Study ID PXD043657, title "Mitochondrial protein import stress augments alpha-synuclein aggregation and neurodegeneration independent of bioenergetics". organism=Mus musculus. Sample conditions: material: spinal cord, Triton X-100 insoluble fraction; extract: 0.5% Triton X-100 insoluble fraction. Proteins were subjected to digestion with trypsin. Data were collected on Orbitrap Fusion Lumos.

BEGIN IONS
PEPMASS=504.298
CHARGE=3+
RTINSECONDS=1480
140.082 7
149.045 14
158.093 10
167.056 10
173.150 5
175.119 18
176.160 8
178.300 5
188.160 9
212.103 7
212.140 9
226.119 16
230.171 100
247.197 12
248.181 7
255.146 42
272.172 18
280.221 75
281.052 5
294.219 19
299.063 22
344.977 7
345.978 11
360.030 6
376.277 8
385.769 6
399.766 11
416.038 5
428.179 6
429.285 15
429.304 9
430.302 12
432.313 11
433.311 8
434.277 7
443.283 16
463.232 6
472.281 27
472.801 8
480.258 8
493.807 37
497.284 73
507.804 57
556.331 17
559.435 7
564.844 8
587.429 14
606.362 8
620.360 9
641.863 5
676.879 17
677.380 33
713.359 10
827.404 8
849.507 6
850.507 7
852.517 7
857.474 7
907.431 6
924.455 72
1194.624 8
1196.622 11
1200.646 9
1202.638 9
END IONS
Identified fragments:
y1 175.119
y2 272.172
y4 497.284
y6 713.359
y7 827.404
y8 924.455
b1 587.429
b1++ 294.219
b3++ 399.766
b4++ 443.283
b5++ 507.804
b6++ 556.331
b7++ 620.360
y1-NH3 158.093
y2-NH3 255.146
y4-NH3 480.258
y8-NH3 907.431
b4-H2O++ 434.277
a1 559.435
internal-PN 212.103
internal-PQ 226.119
internal-PNSE 428.179
cleaved tag 230.171
Call: (tmt)-K(tmt)PNSEPQPR
Estimated confidence: 0.99
Also possible: none found
Modifications: a TMT 6/10/11-plex tag on the N-terminus and a TMT 6/10/11-plex tag on K1
Elemental formula: C60[13C]8H113N17[15N]2O19
Intensity explained: 52%
Backbone bonds with an ion: 8 of 8
Measured neutral mass: 1509.872 Da
Order taken from the database: none